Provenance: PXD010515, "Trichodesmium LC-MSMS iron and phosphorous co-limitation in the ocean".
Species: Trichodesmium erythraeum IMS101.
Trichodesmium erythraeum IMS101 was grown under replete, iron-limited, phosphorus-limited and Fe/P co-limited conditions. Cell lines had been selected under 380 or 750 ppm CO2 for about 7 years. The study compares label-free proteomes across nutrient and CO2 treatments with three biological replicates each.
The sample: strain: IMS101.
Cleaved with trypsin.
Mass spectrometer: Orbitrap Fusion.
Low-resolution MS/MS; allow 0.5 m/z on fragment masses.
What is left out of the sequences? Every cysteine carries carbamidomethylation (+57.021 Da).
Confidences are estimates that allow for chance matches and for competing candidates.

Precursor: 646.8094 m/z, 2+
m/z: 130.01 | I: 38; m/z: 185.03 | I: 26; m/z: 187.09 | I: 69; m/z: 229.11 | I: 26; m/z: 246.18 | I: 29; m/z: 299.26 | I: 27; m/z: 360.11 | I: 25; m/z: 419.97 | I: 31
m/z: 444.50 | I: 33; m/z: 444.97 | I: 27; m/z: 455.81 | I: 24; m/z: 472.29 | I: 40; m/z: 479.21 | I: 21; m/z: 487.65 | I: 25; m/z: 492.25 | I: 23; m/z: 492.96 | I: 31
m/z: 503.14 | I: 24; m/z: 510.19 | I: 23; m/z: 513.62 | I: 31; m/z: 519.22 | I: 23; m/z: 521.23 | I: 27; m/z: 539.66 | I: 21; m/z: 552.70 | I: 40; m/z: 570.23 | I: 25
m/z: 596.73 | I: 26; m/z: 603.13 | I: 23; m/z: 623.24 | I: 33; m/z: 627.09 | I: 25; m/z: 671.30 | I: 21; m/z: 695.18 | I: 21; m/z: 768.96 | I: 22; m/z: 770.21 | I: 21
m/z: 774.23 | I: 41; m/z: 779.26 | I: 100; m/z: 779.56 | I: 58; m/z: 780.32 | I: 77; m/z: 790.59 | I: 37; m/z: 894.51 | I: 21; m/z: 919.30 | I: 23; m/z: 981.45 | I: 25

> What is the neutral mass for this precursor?
Result 1291.604 Da; calc: (m/z − 1.00728) × 2.

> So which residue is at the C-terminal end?
It is arginine (R).

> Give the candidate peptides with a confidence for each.
TLPSDPYQESR
Posterior probability: 99%
Other possibilities: none found

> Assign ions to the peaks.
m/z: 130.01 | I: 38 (unknown); m/z: 185.03 | I: 26 (unknown); m/z: 187.09 | I: 69 (a2); m/z: 229.11 | I: 26 (unknown); m/z: 246.18 | I: 29 (unknown); m/z: 299.26 | I: 27 (unknown); m/z: 360.11 | I: 25 (unknown); m/z: 419.97 | I: 31 (unknown)
m/z: 444.50 | I: 33 (unknown); m/z: 444.97 | I: 27 (unknown); m/z: 455.81 | I: 24 (unknown); m/z: 472.29 | I: 40 (unknown); m/z: 479.21 | I: 21 (unknown); m/z: 487.65 | I: 25 (unknown); m/z: 492.25 | I: 23 (unknown); m/z: 492.96 | I: 31 (unknown)
m/z: 503.14 | I: 24 (unknown); m/z: 510.19 | I: 23 (unknown); m/z: 513.62 | I: 31 (unknown); m/z: 519.22 | I: 23 (y4); m/z: 521.23 | I: 27 (unknown); m/z: 539.66 | I: 21 (y9 2+); m/z: 552.70 | I: 40 (unknown); m/z: 570.23 | I: 25 (unknown)
m/z: 596.73 | I: 26 (unknown); m/z: 603.13 | I: 23 (unknown); m/z: 623.24 | I: 33 (unknown); m/z: 627.09 | I: 25 (unknown); m/z: 671.30 | I: 21 (unknown); m/z: 695.18 | I: 21 (unknown); m/z: 768.96 | I: 22 (unknown); m/z: 770.21 | I: 21 (unknown)
m/z: 774.23 | I: 41 (b7); m/z: 779.26 | I: 100 (y6); m/z: 779.56 | I: 58 (unknown); m/z: 780.32 | I: 77 (unknown); m/z: 790.59 | I: 37 (unknown); m/z: 894.51 | I: 21 (y7); m/z: 919.30 | I: 23 (unknown); m/z: 981.45 | I: 25 (y8)

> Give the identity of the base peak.
The peak at m/z 779.26 belongs to y6, i.e. the last 6 residues (PYQESR), charge 1+.

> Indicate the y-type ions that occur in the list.
y4, y6, y7, y8 and y9.